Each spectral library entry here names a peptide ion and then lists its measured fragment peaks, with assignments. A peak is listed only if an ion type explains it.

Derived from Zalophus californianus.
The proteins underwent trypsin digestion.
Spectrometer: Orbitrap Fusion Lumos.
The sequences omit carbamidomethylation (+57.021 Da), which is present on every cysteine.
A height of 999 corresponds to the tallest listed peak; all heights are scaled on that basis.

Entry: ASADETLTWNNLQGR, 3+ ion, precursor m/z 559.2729
131.0812;176 <a2>
159.0764;234 <b2>
159.0915;999 <W immonium>
175.1189;117 <y1>
187.1440;112 <int TL-CO>
212.1031;103 <b3-H2O>
215.1391;174 <int TL>
232.1405;225 <y2>
245.0770;142 <int DE>
274.1043;97 <int SAD>
328.1151;121 <int DET-H2O>
345.1411;119 <b4>
346.1263;110 <int DET>
360.1999;320 <y3>
473.2843;204 <y4>
587.3279;360 <y5>
701.3715;530 <y6>
870.4218;128 <y7-NH3>
887.4517;221 <y7>
971.4723;109 <y8-NH3>
988.4995;157 <y8>
Probability: 99%

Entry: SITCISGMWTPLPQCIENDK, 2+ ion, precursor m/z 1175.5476
133.0436;48 <C(cam) immonium>
159.0925;50 <W immonium>
173.1294;116 <a2>
201.1246;147 <b2>
226.1201;97 <int PQ>
246.1286;75 <int CI-CO>
262.0874;138 <int TC>
274.1237;56 <int CI>
284.1624;101 <b3-H2O>
302.1732;51 <b3>
361.1562;40 <int CIS>
375.1714;54 <int ITC>
376.1845;68 <y3>
386.1520;148 <int PQC>
444.1936;121 <b4-H2O>
462.2029;100 <b4>
487.2173;57 <y4-H2O>
499.2371;102 <int LPQC>
505.2292;91 <y4>
596.2894;40 <int PLPQC>
618.3144;71 <y5>
628.2809;110 <int PQCIE>
742.3239;52 <int PQCIEN>
778.3438;193 <y6>
985.4457;57 <y8-H2O>
986.4324;145 <y8-NH3>
1003.4561;999 <y8>
1116.5376;54 <y9>
1196.5679;50 <y10-NH3>
1213.5946;482 <y10>
1314.6405;181 <y11>
1500.7188;77 <y12>
1775.8121;40 <y15>
Probability: 99%

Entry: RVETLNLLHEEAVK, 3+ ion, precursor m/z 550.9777
110.0710;497 <H immonium>
120.0805;152 <b2-NH3++>
129.1020;324 <y1-H2O>
130.0861;403 <y1-NH3>
147.1127;487 <y1>
159.1129;240 <y3++>
267.1096;158 <int HE>
356.6861;220 <y6++>
385.2204;135 <b3>
396.1528;137 <int HEE>
446.2624;110 <y4>
467.1907;184 <int HEEA>
486.2690;311 <b4>
538.8165;216 <b9++>
575.3057;216 <y5>
599.3535;313 <b5>
603.3378;288 <b10++>
667.8599;580 <b11++>
703.3795;353 <b12++>
712.3666;550 <y6>
713.3945;999 <b6>
798.4874;320 <a7>
825.4525;268 <y7>
826.4794;515 <b7>
911.5720;187 <a8>
939.5673;565 <b8>
Probability: 99%

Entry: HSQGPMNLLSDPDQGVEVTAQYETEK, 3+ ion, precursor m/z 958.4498
110.0704;193 <H immonium>
129.1013;198 <y1-H2O>
147.1118;161 <y1>
201.1228;202 <int LS>
213.0862;437 <int DP>
225.0974;166 <b2>
301.1501;132 <int TAQ>
341.1454;517 <int PDQ>
377.2025;354 <y3>
398.1669;277 <int PDQG>
410.1786;238 <b4>
433.2032;171 <b8++>
488.2358;172 <y4-H2O>
506.2463;332 <y4>
626.2818;135 <int PDQGVE>
638.2740;268 <b6>
669.3106;483 <y5>
752.3171;702 <b7>
780.3483;235 <y6-NH3>
789.3565;176 <b15++>
797.3696;256 <y6>
837.4060;259 <a8>
848.3832;204 <b8-NH3>
865.4026;718 <b8>
868.4080;473 <y7>
961.4631;134 <b9-NH3>
969.4565;764 <y8>
978.4859;494 <b9>
1047.5054;170 <b10-H2O>
1065.5283;204 <b10>
1068.5264;466 <y9>
1162.5367;231 <b11-H2O>
1179.5557;131 <y10-H2O>
1180.5476;999 <b11>
1197.5707;646 <y10>
1296.6348;154 <y11>
1353.6616;286 <y12>
Probability: 99%

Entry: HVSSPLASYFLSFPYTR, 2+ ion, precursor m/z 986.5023
110.0717;524 <H immonium>
120.0813;40 <F immonium>
136.0763;47 <Y immonium>
175.1199;88 <y1>
209.1410;999 <a2>
237.1362;681 <b2>
282.1835;32 <int PLA>
306.1578;45 <b3-H2O>
324.1689;71 <b3>
393.1915;79 <b4-H2O>
411.2023;80 <b4>
519.2607;91 <y4-NH3>
536.2869;134 <y4>
666.3296;32 <y5-NH3>
683.3563;66 <y5>
770.3880;85 <y6>
883.4744;60 <y7>
1030.5439;82 <y8>
1193.6086;72 <y9>
1280.6385;156 <y10>
1351.6777;125 <y11>
1464.7599;43 <y12>
1561.8162;295 <y13>
1562.8187;321 <y13 M+1>
1648.8458;99 <y14>
1649.8497;126 <y14 M+1>
1717.8633;47 <y15-H2O>
1735.8778;462 <y15>
1736.8815;593 <y15 M+1>
1834.9513;57 <y16>
1835.9517;88 <y16 M+1>
Probability: 99%